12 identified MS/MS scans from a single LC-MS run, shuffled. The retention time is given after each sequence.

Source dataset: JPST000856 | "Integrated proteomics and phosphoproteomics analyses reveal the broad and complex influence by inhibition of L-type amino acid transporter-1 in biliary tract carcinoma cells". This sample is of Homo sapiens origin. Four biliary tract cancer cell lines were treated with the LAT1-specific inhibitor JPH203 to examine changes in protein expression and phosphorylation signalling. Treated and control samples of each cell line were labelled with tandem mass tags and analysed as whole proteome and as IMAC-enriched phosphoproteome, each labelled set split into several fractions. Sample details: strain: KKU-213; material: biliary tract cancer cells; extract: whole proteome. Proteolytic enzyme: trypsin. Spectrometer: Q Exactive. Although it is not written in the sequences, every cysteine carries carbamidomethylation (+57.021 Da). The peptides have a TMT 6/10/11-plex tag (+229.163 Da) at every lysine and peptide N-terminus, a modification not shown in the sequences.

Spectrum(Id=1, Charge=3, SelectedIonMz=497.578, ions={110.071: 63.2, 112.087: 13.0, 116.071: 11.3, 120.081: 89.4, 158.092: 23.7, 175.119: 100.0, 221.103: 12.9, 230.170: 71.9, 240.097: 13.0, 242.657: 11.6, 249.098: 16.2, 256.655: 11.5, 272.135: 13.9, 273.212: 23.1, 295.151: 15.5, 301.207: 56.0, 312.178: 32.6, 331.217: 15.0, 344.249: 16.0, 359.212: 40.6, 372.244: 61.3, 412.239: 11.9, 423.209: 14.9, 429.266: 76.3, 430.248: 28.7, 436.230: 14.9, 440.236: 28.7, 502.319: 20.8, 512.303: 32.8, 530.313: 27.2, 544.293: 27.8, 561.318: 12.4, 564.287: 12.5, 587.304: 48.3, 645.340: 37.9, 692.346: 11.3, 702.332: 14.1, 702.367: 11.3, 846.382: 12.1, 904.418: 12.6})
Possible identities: {"AAGTDGSDFQHR": "confident, 99%"}
Labelled peaks: 175.119: y1+, 312.178: y2+, 440.236: y3+, 587.304: y4+, 702.332: y5+, 846.382: y7+, 301.207: b1+, 372.244: b2+, 429.266: b3+, 530.313: b4+, 645.340: b5+, 702.367: b6+, 904.418: b8+, 158.092: y1-NH3+, 295.151: y2-NH3+, 423.209: y3-NH3+, 512.303: b4-H2O+, 273.212: a1+, 344.249: a2+, 502.319: a4+, 110.071: imm H, 112.087: imm R-NH3, 120.081: imm F, 230.170: cleaved tag
Probably co-isolated: EANQQQQFNR/3 at m/z 497.92, with 430.248: b2+, 436.230: y3+, 544.293: b3+, 564.287: y4+, 692.346: y5+
tR = 41.9 min

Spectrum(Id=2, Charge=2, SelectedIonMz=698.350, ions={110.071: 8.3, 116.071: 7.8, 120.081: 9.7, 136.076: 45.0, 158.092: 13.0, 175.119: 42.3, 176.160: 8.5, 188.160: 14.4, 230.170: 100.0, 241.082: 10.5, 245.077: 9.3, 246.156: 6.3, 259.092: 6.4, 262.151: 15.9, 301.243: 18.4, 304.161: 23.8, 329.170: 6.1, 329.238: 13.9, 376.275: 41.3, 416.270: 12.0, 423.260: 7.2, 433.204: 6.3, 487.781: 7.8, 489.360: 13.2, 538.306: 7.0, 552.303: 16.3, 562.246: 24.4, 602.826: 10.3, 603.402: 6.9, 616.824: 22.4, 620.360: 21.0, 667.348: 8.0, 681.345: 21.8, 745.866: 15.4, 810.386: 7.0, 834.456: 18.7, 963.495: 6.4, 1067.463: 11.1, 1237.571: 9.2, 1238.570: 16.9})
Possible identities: {"VSFGVDEEER": "confident, 99%"}
Labelled peaks: 175.119: y1+, 304.161: y2+, 433.204: y3+, 562.246: y4+, 1067.463: y9+, 329.238: b1+, 416.270: b2+, 620.360: b4+, 834.456: b6+, 963.495: b7+, 158.092: y1-NH3+, 301.243: a1+, 120.081: imm F, 230.170: cleaved tag
tR = 77.0 min

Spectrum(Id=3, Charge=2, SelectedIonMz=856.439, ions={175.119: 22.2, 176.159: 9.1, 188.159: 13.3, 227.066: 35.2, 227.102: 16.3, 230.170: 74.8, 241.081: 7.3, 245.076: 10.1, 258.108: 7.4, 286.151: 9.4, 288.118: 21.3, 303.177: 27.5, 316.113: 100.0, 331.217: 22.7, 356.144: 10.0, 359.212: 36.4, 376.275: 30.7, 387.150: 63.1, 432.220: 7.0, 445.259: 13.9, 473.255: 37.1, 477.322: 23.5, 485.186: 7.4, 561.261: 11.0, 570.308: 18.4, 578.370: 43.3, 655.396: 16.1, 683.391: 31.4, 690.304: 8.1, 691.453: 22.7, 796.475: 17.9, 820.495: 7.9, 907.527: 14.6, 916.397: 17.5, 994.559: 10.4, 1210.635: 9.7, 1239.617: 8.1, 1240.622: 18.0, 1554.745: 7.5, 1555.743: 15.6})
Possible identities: {"ENPLLPEEEEQR": "confident, 99%"}
Labelled peaks: 175.119: y1+, 303.177: y2+, 432.220: y3+, 561.261: y4+, 690.304: y5+, 916.397: y7+, 1239.617: y10+, 359.212: b1+, 473.255: b2+, 570.308: b3+, 683.391: b4+, 796.475: b5+, 286.151: y2-NH3+, 331.217: a1+, 445.259: a2+, 655.396: a4+, 356.144: int PEE, 387.150: int EEQ, 485.186: int PEEE, 230.170: cleaved tag
tR = 77.7 min

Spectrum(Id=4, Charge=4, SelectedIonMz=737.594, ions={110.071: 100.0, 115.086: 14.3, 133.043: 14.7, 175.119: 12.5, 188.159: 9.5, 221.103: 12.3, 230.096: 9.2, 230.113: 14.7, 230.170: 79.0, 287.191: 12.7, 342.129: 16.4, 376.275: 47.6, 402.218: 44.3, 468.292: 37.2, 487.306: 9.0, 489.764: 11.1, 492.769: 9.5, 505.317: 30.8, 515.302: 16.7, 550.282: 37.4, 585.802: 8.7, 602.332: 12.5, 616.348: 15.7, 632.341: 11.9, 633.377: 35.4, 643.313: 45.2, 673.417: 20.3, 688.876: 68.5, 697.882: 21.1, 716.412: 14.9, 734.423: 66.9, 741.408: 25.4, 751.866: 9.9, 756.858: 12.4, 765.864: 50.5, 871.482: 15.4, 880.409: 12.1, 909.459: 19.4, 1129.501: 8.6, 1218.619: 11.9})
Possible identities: {"GDLSRPEDADTSGPCCEHTQEK": "confident, 99%"}
Labelled peaks: 376.275: y1+, 505.317: y2+, 633.377: y3+, 734.423: y4+, 871.482: y5+, 287.191: b1+, 402.218: b2+, 515.302: b3+, 602.332: b4+, 492.769: b7++, 550.282: b8++, 585.802: b9++, 643.313: b10++, 765.864: b13++, 616.348: y3-NH3+, 716.412: y4-H2O+, 741.408: b5-NH3+, 756.858: b13-H2O++, 487.306: a3+, 230.113: int TQ, 342.129: int PED, 110.071: imm H, 133.043: imm C(cam), 230.170: cleaved tag
tR = 57.5 min

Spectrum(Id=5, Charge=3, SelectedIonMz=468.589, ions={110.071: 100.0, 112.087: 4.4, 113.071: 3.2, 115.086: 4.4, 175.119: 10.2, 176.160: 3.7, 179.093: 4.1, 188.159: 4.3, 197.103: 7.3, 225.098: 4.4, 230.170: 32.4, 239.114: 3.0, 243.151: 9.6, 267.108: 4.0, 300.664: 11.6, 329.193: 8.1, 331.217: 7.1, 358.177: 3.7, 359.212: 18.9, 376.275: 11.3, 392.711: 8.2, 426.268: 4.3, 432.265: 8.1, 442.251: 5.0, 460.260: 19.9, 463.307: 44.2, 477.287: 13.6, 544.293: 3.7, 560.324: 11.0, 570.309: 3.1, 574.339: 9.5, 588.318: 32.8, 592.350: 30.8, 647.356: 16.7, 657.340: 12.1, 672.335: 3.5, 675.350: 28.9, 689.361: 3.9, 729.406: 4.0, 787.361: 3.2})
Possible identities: {"ETQSHESK": "confident, 99%"}
Labelled peaks: 376.275: y1+, 463.307: y2+, 592.350: y3+, 729.406: y4+, 359.212: b1+, 460.260: b2+, 588.318: b3+, 675.350: b4+, 574.339: y3-H2O+, 442.251: b2-H2O+, 570.309: b3-H2O+, 657.340: b4-H2O+, 331.217: a1+, 432.265: a2+, 560.324: a3+, 647.356: a4+, 197.103: int SH-CO, 225.098: int SH, 239.114: int HE-CO, 267.108: int HE, 110.071: imm H, 230.170: cleaved tag
tR = 32.2 min

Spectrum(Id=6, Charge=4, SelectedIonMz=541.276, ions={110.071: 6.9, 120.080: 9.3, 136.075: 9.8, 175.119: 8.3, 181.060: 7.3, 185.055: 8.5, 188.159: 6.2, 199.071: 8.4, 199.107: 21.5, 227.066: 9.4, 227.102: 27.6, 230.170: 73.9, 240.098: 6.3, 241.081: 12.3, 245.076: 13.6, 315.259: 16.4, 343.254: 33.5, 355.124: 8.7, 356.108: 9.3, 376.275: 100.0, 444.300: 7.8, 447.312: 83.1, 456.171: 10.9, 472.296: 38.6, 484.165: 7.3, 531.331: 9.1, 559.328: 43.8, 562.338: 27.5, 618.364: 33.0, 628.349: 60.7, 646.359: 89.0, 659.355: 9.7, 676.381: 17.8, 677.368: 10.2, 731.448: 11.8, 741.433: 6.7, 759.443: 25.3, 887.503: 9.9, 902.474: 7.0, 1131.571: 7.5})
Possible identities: {"IESSLQEDEPENDAK": "confident, 99%"}
Labelled peaks: 376.275: y1+, 447.312: y2+, 562.338: y3+, 676.381: y4+, 902.474: y6+, 343.254: b1+, 472.296: b2+, 559.328: b3+, 646.359: b4+, 759.443: b5+, 887.503: b6+, 1131.571: b8+, 659.355: y4-NH3+, 628.349: b4-H2O+, 741.433: b5-H2O+, 315.259: a1+, 444.300: a2+, 531.331: a3+, 618.364: a4+, 731.448: a5+, 199.107: int EP-CO, 227.066: int ED-H2O, 227.102: int EP, 245.076: int ED, 456.171: int PEND, 230.170: cleaved tag
tR = 81.6 min

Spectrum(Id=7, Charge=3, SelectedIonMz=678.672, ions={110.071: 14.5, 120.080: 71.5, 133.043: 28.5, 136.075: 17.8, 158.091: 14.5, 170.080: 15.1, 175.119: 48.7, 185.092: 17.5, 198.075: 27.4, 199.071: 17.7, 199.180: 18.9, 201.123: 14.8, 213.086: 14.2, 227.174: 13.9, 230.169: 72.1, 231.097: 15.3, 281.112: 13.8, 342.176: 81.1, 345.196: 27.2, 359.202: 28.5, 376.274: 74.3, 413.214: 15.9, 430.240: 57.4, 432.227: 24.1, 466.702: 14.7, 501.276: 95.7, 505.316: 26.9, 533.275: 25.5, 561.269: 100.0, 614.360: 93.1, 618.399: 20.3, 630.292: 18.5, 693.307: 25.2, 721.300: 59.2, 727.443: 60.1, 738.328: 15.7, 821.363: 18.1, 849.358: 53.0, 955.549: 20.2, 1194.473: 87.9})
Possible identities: {"DSECQTEDILIAAPSR": "confident, 99%"}
Labelled peaks: 175.119: y1+, 359.202: y3+, 430.240: y4+, 501.276: y5+, 614.360: y6+, 727.443: y7+, 955.549: y9+, 345.196: b1+, 432.227: b2+, 561.269: b3+, 721.300: b4+, 849.358: b5+, 1194.473: b8+, 158.091: y1-NH3+, 342.176: y3-NH3+, 413.214: y4-NH3+, 533.275: a3+, 693.307: a4+, 821.363: a5+, 185.092: int PS, 199.180: int IL-CO, 213.086: int TE-H2O, 227.174: int IL, 231.097: int TE, 133.043: imm C(cam), 230.169: cleaved tag
tR = 88.8 min

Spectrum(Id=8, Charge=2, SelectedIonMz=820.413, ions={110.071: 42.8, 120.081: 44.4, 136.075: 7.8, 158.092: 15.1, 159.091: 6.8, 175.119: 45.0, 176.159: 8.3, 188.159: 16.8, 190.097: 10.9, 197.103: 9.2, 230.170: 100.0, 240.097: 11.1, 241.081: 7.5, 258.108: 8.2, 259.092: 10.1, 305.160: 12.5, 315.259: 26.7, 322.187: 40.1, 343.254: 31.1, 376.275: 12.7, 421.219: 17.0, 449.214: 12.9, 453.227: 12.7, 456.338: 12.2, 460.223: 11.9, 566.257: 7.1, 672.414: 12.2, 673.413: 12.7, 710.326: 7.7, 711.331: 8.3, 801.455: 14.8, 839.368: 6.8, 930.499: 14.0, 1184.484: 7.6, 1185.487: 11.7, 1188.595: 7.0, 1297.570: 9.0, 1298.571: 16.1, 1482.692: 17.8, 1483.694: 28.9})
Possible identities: {"ILSEEEQEMFR": "confident, 99%"}
Labelled peaks: 175.119: y1+, 322.187: y2+, 453.227: y3+, 710.326: y5+, 839.368: y6+, 1184.484: y9+, 1297.570: y10+, 343.254: b1+, 456.338: b2+, 672.414: b4+, 801.455: b5+, 930.499: b6+, 158.092: y1-NH3+, 305.160: y2-NH3+, 315.259: a1+, 240.097: int EQ-H2O, 241.081: int EE-H2O, 258.108: int EQ, 259.092: int EE, 120.081: imm F, 230.170: cleaved tag
tR = 109.0 min

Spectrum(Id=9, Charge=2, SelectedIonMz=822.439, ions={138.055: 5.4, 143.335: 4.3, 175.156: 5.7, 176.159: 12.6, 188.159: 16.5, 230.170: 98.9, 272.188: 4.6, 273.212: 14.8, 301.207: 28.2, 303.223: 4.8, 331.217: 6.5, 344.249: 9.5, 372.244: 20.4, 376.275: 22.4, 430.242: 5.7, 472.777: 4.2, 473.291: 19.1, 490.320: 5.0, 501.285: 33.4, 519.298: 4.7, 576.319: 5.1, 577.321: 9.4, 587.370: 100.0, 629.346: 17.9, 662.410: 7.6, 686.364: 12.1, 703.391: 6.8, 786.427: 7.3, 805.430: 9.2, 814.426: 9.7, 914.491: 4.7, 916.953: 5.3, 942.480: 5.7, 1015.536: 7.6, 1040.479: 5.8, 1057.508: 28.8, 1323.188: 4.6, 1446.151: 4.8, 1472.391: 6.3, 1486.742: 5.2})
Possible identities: {"AAEQGQQDPNK": "confident, 99%"}
Labelled peaks: 376.275: y1+, 490.320: y2+, 587.370: y3+, 1015.536: y7+, 301.207: b1+, 372.244: b2+, 501.285: b3+, 629.346: b4+, 686.364: b5+, 814.426: b6+, 942.480: b7+, 1057.508: b8+, 1040.479: b8-NH3+, 273.212: a1+, 344.249: a2+, 473.291: a3+, 786.427: a6+, 914.491: a7+, 230.170: cleaved tag
tR = 42.1 min

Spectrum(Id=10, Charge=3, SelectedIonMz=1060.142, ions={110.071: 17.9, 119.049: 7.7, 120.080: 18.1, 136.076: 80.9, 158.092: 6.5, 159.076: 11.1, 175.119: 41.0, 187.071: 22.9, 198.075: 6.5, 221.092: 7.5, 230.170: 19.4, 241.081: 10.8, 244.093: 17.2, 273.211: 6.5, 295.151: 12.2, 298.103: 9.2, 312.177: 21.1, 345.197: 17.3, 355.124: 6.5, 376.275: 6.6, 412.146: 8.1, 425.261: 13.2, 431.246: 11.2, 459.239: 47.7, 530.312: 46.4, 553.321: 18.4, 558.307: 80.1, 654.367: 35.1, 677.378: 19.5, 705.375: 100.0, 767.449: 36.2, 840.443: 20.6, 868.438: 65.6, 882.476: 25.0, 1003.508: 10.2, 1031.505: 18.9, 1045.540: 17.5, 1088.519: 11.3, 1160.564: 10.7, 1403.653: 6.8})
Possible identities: {"DNVFYYGEEGGGEEDQDYDITQLHR": "confident, 99%"}
Labelled peaks: 175.119: y1+, 312.177: y2+, 425.261: y3+, 553.321: y4+, 654.367: y5+, 767.449: y6+, 882.476: y7+, 1045.540: y8+, 1160.564: y9+, 345.197: b1+, 459.239: b2+, 558.307: b3+, 705.375: b4+, 868.438: b5+, 1031.505: b6+, 1088.519: b7+, 158.092: y1-NH3+, 295.151: y2-NH3+, 431.246: a2+, 530.312: a3+, 677.378: a4+, 840.443: a5+, 1003.508: a6+, 159.076: int GE-CO, 187.071: int GE, 221.092: int YG, 244.093: int DQ, 110.071: imm H, 120.080: imm F, 136.076: imm Y, 230.170: cleaved tag
tR = 104.8 min

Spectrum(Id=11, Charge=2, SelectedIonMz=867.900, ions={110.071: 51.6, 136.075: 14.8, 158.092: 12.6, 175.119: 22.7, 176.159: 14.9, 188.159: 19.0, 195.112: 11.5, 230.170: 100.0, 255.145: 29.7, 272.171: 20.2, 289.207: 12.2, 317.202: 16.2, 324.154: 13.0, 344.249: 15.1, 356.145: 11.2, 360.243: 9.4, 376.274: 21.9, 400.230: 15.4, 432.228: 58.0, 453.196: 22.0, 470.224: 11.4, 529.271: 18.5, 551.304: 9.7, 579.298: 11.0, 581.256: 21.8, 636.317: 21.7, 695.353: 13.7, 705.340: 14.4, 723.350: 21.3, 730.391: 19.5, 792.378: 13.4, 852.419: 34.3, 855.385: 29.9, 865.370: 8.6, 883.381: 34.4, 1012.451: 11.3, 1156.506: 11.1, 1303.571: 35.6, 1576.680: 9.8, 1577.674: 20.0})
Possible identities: {"SDFGSCPPEEQPR": "confident, 99%"}
Labelled peaks: 175.119: y1+, 272.171: y2+, 400.230: y3+, 529.271: y4+, 852.419: y7+, 1012.451: y8+, 1156.506: y10+, 1303.571: y11+, 317.202: b1+, 432.228: b2+, 579.298: b3+, 636.317: b4+, 723.350: b5+, 883.381: b6+, 158.092: y1-NH3+, 255.145: y2-NH3+, 705.340: b5-H2O+, 865.370: b6-H2O+, 289.207: a1+, 551.304: a3+, 695.353: a5+, 855.385: a6+, 195.112: int PP, 324.154: int PPE, 356.145: int PEE, 453.196: int PPEE, 581.256: int PPEEQ, 230.170: cleaved tag
tR = 60.1 min

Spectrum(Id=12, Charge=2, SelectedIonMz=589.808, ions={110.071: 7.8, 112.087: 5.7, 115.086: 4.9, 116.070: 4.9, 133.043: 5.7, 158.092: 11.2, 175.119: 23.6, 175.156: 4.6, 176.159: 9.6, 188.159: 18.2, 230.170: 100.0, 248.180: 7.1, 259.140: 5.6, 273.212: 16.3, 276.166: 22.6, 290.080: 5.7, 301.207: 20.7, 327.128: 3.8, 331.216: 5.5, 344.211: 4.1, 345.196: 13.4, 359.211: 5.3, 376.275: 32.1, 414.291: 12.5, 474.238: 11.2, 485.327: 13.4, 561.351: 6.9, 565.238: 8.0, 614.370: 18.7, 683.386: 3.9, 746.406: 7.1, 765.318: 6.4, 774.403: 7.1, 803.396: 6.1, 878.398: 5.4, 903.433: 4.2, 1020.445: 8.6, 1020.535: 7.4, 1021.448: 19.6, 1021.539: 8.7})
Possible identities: {"AIAECETR": "confident, 99%"}
Labelled peaks: 175.119: y1+, 276.166: y2+, 565.238: y4+, 765.318: y6+, 878.398: y7+, 301.207: b1+, 414.291: b2+, 485.327: b3+, 614.370: b4+, 774.403: b5+, 158.092: y1-NH3+, 259.140: y2-NH3+, 273.212: a1+, 746.406: a5+, 112.087: imm R-NH3, 133.043: imm C(cam), 230.170: cleaved tag
tR = 45.5 min